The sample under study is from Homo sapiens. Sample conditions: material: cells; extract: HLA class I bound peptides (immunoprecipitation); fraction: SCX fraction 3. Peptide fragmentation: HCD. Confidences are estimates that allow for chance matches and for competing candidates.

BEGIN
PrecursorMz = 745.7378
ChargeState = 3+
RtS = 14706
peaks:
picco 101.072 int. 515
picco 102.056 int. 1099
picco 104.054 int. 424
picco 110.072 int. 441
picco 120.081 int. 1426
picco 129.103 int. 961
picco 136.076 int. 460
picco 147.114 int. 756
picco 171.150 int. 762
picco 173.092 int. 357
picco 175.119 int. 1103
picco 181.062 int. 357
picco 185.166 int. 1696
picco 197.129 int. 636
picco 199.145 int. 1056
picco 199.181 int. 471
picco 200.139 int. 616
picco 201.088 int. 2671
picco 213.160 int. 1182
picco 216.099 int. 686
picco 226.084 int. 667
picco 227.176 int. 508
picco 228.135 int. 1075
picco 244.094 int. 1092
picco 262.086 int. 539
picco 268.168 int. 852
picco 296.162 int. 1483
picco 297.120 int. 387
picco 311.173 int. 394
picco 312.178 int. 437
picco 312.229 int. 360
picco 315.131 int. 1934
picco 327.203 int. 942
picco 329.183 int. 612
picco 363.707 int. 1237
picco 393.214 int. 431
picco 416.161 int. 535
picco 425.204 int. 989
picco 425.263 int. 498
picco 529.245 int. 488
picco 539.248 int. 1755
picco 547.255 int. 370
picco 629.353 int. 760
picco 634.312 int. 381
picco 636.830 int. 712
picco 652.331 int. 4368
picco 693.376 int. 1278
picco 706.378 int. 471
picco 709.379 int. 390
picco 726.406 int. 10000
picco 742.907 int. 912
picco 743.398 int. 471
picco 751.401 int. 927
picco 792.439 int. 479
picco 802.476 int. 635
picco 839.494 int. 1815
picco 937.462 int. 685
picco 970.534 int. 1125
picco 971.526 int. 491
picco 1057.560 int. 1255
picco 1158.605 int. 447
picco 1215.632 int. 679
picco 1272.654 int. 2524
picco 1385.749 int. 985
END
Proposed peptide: (-17.03)-QLAENLVVIGGTSMLPGFLHR
Confidence in the match: 99%
Alternatives: none
Mods: cyclisation to pyroglutamate on the N-terminus
Molecular formula: C101H163N27O28S
Calculated mass: 2234.1882 Da
Error: +1.5 ppm
Organism: Homo sapiens
Peak labels: 175.119 = y1, 312.178 = y2, 425.263 = y3, 629.353 = y5, 726.406 = y6, 363.707 = y6^2, 839.494 = y7, 970.534 = y8, 1057.560 = y9, 1158.605 = y10, 1215.632 = y11, 1272.654 = y12, 636.830 = y12^2, 1385.749 = y13, 693.376 = y13^2, 742.907 = y14^2, 792.439 = y15^2, 296.162 = b3, 425.204 = b4, 539.248 = b5, 652.331 = b6, 751.401 = b7, 709.379 = y6-NH3, 197.129 = a2, 268.168 = a3, 171.150 = int VV-CO, 173.092 = int AE-CO, 185.166 = int LV-CO, 199.145 = int VV, 200.139 = int NL-CO, 201.088 = int AE, 213.160 = int LV, 216.099 = int GGT, 226.084 = int EN-H2O, 228.135 = int NL, 244.094 = int EN, 297.120 = int AEN-H2O, 312.229 = int LVV, 315.131 = int AEN, 327.203 = int NLV, 329.183 = int IGGT, 101.072 = imm(Q), 102.056 = imm(E), 104.054 = imm(M), 110.072 = imm(H), 120.081 = imm(F)